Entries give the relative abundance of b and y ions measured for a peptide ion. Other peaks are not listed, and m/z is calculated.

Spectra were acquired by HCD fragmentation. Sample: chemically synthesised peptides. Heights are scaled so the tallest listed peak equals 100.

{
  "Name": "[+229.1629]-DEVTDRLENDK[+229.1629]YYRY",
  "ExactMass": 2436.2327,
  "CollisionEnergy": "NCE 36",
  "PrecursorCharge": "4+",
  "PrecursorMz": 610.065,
  "peakList": [[182.081,22,"y1"],[338.182,11,"y2"],[345.197,67,"b1"],[473.246,33,"b6 2+"],[474.240,100,"b2"],[501.246,11,"y3"],[511.287,67,"y5 2+"],[550.293,44,"y10 3+"],[568.801,11,"y6 2+"],[573.308,56,"b3"],[591.984,33,"b11 3+"],[594.309,22,"b8 2+"],[625.822,22,"y7 2+"],[646.339,22,"b12 3+"],[674.356,11,"b4"],[690.343,22,"y8 2+"],[700.693,22,"b13 3+"],[708.844,44,"b10 2+"],[746.885,22,"y9 2+"],[789.383,33,"b5"]]
}

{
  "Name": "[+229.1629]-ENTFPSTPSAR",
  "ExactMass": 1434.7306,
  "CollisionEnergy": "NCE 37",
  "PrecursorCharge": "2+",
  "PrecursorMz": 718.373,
  "peakList": [[175.119,74,"y1"],[246.156,5,"y2"],[359.213,42,"b1"],[430.241,33,"y4"],[473.256,34,"b2"],[531.289,11,"y5"],[574.303,73,"b3"],[618.321,8,"y6"],[715.373,73,"y7"],[721.372,100,"b4"],[818.425,7,"b5"],[862.442,46,"y8"],[905.457,28,"b6"],[963.489,26,"y9"],[1006.504,26,"b7"],[1077.532,47,"y10"],[1190.589,6,"b9"],[1261.626,28,"b10"]]
}

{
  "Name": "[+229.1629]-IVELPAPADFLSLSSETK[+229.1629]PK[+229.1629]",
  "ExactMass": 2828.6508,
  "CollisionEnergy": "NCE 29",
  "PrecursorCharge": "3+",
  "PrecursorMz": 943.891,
  "peakList": [[343.254,32,"b1"],[376.276,6,"y1"],[415.797,4,"y3 2+"],[442.323,20,"b2"],[466.321,15,"y4 2+"],[473.328,72,"y2"],[530.842,3,"y5 2+"],[571.365,56,"b3"],[574.358,7,"y6 2+"],[617.874,12,"y7 2+"],[674.416,9,"y8 2+"],[684.449,96,"b4"],[717.932,13,"y9 2+"],[774.474,6,"y10 2+"],[830.586,9,"y3"],[848.008,22,"y11 2+"],[852.539,69,"b6"],[905.522,5,"y12 2+"],[931.634,15,"y4"],[989.567,38,"y14 2+"],[1020.629,4,"b8"],[1025.085,5,"y15 2+"],[1060.677,9,"y5"],[1073.612,100,"y16 2+"],[1130.154,16,"y17 2+"],[1135.656,25,"b9"],[1147.709,23,"y6"],[1179.172,33,"b18 2+"],[1194.675,11,"y18 2+"],[1227.698,1,"b19 2+"],[1234.741,36,"y7"],[1244.209,18,"y19 2+"],[1282.724,8,"b10"],[1347.825,12,"y8"],[1395.808,5,"b11"],[1434.857,23,"y9"],[1482.841,2,"b12"],[1547.941,4,"y10"],[1595.925,2,"b13"],[1682.957,2,"b14"],[1695.009,3,"y11"],[1810.036,1,"y12"],[1881.073,1,"y13"],[1899.031,2,"b16"],[1978.126,3,"y14"]]
}

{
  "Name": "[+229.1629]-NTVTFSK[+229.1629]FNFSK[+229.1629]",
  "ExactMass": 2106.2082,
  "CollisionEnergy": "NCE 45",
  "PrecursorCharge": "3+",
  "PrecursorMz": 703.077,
  "peakList": [[344.213,93,"b1"],[376.276,54,"y1"],[445.261,100,"b2"],[463.308,47,"y2"],[544.329,55,"b3"],[610.376,35,"y3"],[618.871,6,"b7 2+"],[645.377,53,"b4"],[658.392,5,"y7 2+"],[692.405,4,"b8 2+"],[724.419,30,"y4"],[749.427,13,"b9 2+"],[792.445,19,"b5"],[871.488,33,"y5"],[879.477,22,"b6"]]
}

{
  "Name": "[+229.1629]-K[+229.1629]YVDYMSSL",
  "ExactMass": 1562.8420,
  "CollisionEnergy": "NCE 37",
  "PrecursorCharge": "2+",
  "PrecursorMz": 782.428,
  "peakList": [[132.102,3,"y1"],[219.134,5,"y2"],[306.166,1,"y3"],[482.797,100,"b4 2+"],[564.329,32,"b5 2+"],[587.428,4,"b1"],[629.849,17,"b6 2+"],[673.365,10,"b7 2+"],[716.881,2,"b8 2+"],[750.491,2,"b2"],[849.560,1,"b3"],[964.587,10,"b4"],[1127.650,4,"b5"],[1258.691,2,"b6"]]
}

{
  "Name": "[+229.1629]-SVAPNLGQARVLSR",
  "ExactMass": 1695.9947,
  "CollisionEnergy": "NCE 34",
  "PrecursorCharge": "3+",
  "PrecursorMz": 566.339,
  "peakList": [[175.119,57,"y1"],[262.151,7,"y2"],[317.202,21,"b1"],[375.235,7,"y3"],[416.271,29,"b2"],[474.303,14,"y4"],[487.308,100,"b3"],[605.854,21,"y11 2+"],[612.357,7,"b10 2+"],[641.373,21,"y12 2+"],[690.907,14,"y13 2+"],[698.403,64,"b5"],[718.433,7,"b12 2+"],[761.949,21,"b13 2+"]]
}

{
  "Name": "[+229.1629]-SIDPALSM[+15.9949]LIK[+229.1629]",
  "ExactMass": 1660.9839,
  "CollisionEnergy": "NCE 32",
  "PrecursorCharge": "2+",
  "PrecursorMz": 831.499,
  "peakList": [[317.202,10,"b1"],[376.276,21,"y1"],[430.286,10,"b2"],[489.360,7,"y2"],[545.313,100,"b3"],[559.346,2,"y8 2+"],[602.444,5,"y3"],[642.366,1,"b4"],[713.403,7,"b5"],[749.479,2,"y4"],[826.487,9,"b6"],[836.511,5,"y5"],[913.519,4,"b7"],[949.595,2,"y6"],[1060.555,2,"b8"],[1117.685,27,"y8"],[1173.639,3,"b9"],[1232.712,3,"y9"],[1286.723,4,"b10"],[1345.796,1,"y10"]]
}

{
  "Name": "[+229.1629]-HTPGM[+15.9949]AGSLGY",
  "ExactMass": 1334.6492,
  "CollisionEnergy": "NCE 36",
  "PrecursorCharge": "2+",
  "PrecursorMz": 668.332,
  "peakList": [[182.081,17,"y1"],[239.103,16,"y2"],[352.187,4,"y3"],[367.229,28,"b1"],[385.197,100,"b5 2+"],[420.715,44,"b6 2+"],[449.226,42,"b7 2+"],[468.277,75,"b2"],[492.742,22,"b8 2+"],[549.284,2,"b9 2+"],[565.330,1,"b3"],[577.795,2,"b10 2+"],[622.351,28,"b4"],[769.386,17,"b5"],[840.424,8,"b6"],[868.387,1,"y9"],[897.445,7,"b7"],[984.477,11,"b8"],[1097.561,1,"b9"]]
}

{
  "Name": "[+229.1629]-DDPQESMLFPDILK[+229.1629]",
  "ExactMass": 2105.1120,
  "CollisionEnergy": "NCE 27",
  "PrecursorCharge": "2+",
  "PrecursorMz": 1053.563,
  "peakList": [[345.197,11,"b1"],[376.276,20,"y1"],[460.224,100,"b2"],[489.360,9,"y2"],[602.444,23,"y3"],[685.335,3,"b4"],[717.471,1,"y4"],[814.378,7,"b5"],[814.524,29,"y5"],[901.410,3,"b6"],[961.592,9,"y6"],[1032.451,5,"b7"],[1074.676,4,"y7"],[1145.535,7,"b8"],[1205.717,1,"y8"],[1292.603,7,"b9"],[1504.683,2,"b11"],[1646.902,5,"y12"]]
}

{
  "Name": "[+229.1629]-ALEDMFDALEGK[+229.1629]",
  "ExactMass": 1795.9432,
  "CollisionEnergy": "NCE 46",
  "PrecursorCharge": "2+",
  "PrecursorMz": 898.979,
  "peakList": [[301.207,88,"b1"],[376.276,15,"y1"],[414.291,30,"b2"],[433.297,36,"y2"],[543.334,23,"b3"],[562.340,16,"y3"],[658.361,100,"b4"],[675.424,8,"y4"],[746.461,14,"y5"],[789.401,16,"b5"],[861.488,4,"y6"],[936.470,6,"b6"],[1008.556,2,"y7"],[1051.497,35,"b7"],[1122.534,7,"b8"],[1139.597,1,"y8"],[1235.618,2,"b9"]]
}

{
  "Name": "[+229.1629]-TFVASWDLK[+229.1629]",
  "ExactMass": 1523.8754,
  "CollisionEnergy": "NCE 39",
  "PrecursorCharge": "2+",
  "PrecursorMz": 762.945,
  "peakList": [[331.218,44,"b1"],[376.276,44,"y1"],[478.286,58,"b2"],[489.360,100,"y2"],[577.355,51,"b3"],[604.387,23,"y3"],[648.392,37,"b4"],[735.424,22,"b5"],[790.466,14,"y4"],[877.498,24,"y5"],[921.503,4,"b6"],[948.535,28,"y6"],[1036.530,38,"b7"],[1047.604,11,"y7"],[1149.614,7,"b8"],[1194.672,12,"y8"]]
}

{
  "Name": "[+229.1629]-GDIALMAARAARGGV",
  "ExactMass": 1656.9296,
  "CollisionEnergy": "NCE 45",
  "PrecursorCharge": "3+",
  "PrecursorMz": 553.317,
  "peakList": [[118.086,8,"y1"],[175.108,3,"y2"],[232.129,1,"y3"],[287.192,3,"b1"],[343.706,2,"y7 2+"],[388.230,2,"y4"],[402.219,74,"b2"],[414.744,2,"y9 2+"],[459.267,5,"y5"],[480.264,2,"y10 2+"],[515.303,60,"b3"],[530.305,13,"y6"],[536.806,3,"y11 2+"],[564.823,4,"b9 2+"],[572.324,4,"y12 2+"],[586.340,100,"b4"],[600.342,2,"b10 2+"],[628.866,12,"y13 2+"],[635.861,2,"b11 2+"],[686.380,5,"y14 2+"],[699.424,42,"b5"],[757.443,1,"y8"],[830.464,7,"b6"],[901.501,3,"b7"],[959.520,2,"y10"],[1072.604,1,"y11"],[1143.641,2,"y12"]]
}

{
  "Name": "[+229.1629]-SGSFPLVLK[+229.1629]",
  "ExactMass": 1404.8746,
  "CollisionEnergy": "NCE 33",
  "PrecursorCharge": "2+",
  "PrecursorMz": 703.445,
  "peakList": [[317.202,25,"b1"],[374.224,14,"b2"],[376.276,70,"y1"],[399.786,2,"y5 2+"],[461.256,41,"b3"],[473.320,3,"y6 2+"],[489.360,58,"y2"],[588.428,27,"y3"],[608.324,98,"b4"],[701.512,9,"y4"],[705.377,6,"b5"],[798.565,100,"y5"],[818.461,27,"b6"],[917.529,35,"b7"],[945.633,12,"y6"],[1030.613,20,"b8"],[1032.666,6,"y7"],[1089.687,12,"y8"]]
}

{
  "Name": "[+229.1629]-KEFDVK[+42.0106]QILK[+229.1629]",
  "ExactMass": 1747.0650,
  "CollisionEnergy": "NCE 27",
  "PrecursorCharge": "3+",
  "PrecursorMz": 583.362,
  "peakList": [[245.184,3,"y2 2+"],[365.755,5,"y4 2+"],[375.205,2,"b4 2+"],[376.276,45,"y1"],[424.739,2,"b5 2+"],[450.808,18,"y5 2+"],[487.308,5,"b2"],[489.360,100,"y2"],[500.342,3,"y6 2+"],[509.792,43,"b6 2+"],[573.821,42,"b7 2+"],[602.444,50,"y3"],[630.363,39,"b8 2+"],[634.376,3,"b3"],[686.906,5,"b9 2+"],[730.502,42,"y4"],[749.403,23,"b4"],[848.472,27,"b5"],[900.608,7,"y5"],[1018.577,11,"b6"],[1146.636,3,"b7"]]
}